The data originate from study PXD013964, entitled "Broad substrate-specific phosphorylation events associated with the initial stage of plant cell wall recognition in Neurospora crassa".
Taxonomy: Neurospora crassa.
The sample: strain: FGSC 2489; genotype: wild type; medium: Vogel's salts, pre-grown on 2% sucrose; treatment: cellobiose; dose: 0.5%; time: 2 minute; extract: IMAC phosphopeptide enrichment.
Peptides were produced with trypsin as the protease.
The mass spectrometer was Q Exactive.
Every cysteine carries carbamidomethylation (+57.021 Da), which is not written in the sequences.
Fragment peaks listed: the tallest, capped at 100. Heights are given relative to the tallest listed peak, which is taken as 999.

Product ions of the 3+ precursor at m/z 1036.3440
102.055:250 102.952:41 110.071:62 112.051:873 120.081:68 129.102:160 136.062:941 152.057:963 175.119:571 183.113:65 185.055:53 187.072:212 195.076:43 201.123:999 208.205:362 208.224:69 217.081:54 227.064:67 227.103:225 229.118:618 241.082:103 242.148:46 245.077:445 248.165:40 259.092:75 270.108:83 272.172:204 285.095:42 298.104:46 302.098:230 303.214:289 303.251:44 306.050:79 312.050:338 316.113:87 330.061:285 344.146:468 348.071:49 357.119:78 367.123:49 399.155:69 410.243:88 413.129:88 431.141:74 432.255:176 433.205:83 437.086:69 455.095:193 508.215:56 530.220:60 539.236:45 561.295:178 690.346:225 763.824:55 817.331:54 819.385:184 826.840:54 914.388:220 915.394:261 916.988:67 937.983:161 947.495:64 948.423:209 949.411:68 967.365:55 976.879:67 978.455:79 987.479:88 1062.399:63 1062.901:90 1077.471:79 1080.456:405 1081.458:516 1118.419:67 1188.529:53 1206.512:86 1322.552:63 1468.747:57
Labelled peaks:
ion	m/z
imm. E	102.055
imm. F	120.081
y1	175.119
a2	201.123
b2	229.118
int. EDA-H2O	298.104
int. DAD	302.098
y2	303.214
int. EDA	316.113
b3	344.146
int. EDAD	431.141
y3	432.255
y8^2+	539.236
y4	561.295
y5	690.346
y6	819.385
y13-H3PO4^2+	826.840
y7	948.423
y8	1077.471
y9	1206.512
Top candidate: VEDADEEGDDS(ph)DFS(ph)DDEEEEEEEKR (very high)
Formula: C115H169N29O68P2 | Bond coverage: 11 of 24 | Taxon: Neurospora crassa | Observed mass: 3106.010 Da